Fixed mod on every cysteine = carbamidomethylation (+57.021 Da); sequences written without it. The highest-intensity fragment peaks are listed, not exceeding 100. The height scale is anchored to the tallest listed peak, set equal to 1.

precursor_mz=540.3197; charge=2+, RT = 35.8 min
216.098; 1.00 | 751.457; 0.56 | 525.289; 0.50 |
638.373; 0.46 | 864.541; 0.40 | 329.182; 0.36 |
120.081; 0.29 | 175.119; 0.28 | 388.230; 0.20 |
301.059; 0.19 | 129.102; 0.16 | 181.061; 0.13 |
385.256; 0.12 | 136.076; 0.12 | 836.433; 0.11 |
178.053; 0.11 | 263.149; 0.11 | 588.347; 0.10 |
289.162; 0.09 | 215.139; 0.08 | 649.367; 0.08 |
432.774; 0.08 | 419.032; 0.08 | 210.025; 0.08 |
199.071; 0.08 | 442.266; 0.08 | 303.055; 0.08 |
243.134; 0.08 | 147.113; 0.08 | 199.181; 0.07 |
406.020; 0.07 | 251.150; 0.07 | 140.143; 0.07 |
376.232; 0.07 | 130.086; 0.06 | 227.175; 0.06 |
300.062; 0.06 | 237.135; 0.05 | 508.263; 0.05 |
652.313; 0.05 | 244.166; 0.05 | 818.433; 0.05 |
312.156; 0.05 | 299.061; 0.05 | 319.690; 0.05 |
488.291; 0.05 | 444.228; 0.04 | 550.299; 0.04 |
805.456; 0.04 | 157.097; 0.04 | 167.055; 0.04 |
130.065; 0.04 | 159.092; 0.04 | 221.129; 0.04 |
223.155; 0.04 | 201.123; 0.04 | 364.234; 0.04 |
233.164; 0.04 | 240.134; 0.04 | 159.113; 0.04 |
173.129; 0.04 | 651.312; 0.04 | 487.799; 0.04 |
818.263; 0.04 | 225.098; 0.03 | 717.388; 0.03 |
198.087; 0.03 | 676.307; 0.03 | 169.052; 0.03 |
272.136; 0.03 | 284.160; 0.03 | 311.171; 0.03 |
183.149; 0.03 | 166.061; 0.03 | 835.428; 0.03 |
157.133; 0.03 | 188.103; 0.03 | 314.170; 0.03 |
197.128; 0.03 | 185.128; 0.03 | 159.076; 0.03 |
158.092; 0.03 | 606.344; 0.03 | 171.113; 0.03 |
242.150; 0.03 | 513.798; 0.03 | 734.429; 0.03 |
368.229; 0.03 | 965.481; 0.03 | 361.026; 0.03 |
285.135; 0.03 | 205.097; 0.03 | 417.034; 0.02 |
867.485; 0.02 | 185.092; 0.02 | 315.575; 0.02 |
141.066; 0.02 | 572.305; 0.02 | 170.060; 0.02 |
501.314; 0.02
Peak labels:
b2: 216.098
y6: 751.457
y4: 525.289
y5: 638.373
y7: 864.541
b3: 329.182
y1: 175.119
y3: 388.230
y4 2+: 263.149
y2: 289.162
y7 2+: 432.774
b2-NH3: 199.071
b4: 442.266
internal IL-CO: 199.181
internal IH: 251.150
y6 2+: 376.232
internal IL: 227.175
internal HV: 237.135
y4-NH3: 508.263
b3-NH3: 312.156
y5 2+: 319.690
y8-NH3 2+: 488.291
internal IH-CO: 223.155
internal LIH: 364.234
b2-H2O: 198.087
y2-NH3: 272.136
b3-H2O: 311.171
a2: 188.103
y1-NH3: 158.092
internal QI: 242.150
y6-NH3: 734.429
Candidate sequences:
#1 SQILIHVNR: almost certain, 99%
Modifications: none
Molecular formula: C47H82N16O13
Monoisotopic mass: 1078.6247 Da
Precursor error: +0.1 ppm
Share of listed intensity explained: 57%
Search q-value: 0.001
From protein: KH domain-containing protein 3 (KHDC3L, Q587J8)
Location: 70-78
Precursor neutral mass: 1078.625 Da
Cleavage: one end was not made by the enzyme
Residues whose order the peaks leave open: S1-Q2

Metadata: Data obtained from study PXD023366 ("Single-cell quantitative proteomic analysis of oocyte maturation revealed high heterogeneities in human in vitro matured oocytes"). Biological source: Homo sapiens. Single oocytes lysed in RapiGest, reduced with DTT, alkylated with iodoacetamide, digested with trypsin, desalted on StageTips; label-free LC-MS/MS on a Q Exactive HF. Sample details: material: oocyte (single cell); time: germinal vesicle stage; treatment: none (immature). Digestion was done with trypsin. MS2 spectra: HCD, acquired on Q Exactive HF.